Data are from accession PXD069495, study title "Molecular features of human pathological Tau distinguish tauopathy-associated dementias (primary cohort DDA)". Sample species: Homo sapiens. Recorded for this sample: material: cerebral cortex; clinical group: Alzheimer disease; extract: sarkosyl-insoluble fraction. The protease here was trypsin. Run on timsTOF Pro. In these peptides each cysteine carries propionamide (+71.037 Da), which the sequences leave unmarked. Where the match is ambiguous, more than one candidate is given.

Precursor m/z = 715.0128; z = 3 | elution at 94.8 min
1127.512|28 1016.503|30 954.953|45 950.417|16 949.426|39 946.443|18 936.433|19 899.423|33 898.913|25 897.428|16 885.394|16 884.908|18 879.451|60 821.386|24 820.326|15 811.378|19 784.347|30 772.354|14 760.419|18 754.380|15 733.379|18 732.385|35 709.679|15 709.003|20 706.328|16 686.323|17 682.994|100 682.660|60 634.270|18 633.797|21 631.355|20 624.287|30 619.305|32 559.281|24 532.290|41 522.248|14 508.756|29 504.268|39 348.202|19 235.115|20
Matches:
1) PHLCDFLETHFLDEEVK (prob. 99%)
Modifications: only the fixed ones | Chemical formula: C97H143N23O30S | Theoretical neutral mass: 2142.0092 Da | Cleavages seen: 14 of 16 | Protein: Ferritin light chain (FTL, P02792) | Residues: 124-140 | Measured neutral mass: 2142.017 Da | Stretches of unproven order: D5-F6, V16-K17
Fragment matches: 235.12 b(2); 348.20 b(3); 504.27 y(4); 508.76 y(8)^2; 522.25 b(4); 559.28 y(9)^2; 619.31 y(5); 682.66 y(16)^3; 682.99 y(16)^3 13C; 706.33 b(11)^2; 709.00 prec-18^3; 732.39 y(6); 784.35 b(6); 811.38 y(13)^2; 879.45 y(7); 884.91 b(14)^2; 897.43 b(7); 946.44 y(15)-17^2; 949.43 b(15)^2; 954.95 y(15)^2; 1016.50 y(8); 1127.51 b(9)